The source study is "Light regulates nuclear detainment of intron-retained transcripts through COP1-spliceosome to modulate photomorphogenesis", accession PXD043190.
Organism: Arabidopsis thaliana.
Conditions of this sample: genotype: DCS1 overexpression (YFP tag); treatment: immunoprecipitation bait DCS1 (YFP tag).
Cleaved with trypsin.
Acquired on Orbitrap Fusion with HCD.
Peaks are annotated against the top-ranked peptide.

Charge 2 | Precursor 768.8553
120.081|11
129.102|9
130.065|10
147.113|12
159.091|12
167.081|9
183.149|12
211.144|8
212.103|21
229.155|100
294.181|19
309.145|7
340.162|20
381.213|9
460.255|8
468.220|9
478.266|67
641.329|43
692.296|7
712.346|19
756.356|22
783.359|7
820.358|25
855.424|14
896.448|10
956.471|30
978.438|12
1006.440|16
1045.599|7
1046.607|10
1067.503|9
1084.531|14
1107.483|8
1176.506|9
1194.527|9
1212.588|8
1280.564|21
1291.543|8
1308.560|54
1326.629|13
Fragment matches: 120.081 -> imm F, 159.091 -> imm W, 211.144 -> y2-18, 229.155 -> y2, 692.296 -> b6, 820.358 -> b8, 978.438 -> a9, 1006.440 -> b9, 1107.483 -> b10, 1176.506 -> b11-18, 1194.527 -> b11, 1280.564 -> a12, 1291.543 -> b12-17, 1308.560 -> b12
Rank 1: DRSGFEGAWTSNPL
Probability correct: 0.90
Intensity explained: 42%
Bond coverage: 6 of 13
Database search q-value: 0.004
Observed mass: 1535.696 Da
Termini: one end was not made by the enzyme
Residues whose order the peaks leave open: D1-E6, G7-A8, P13-L14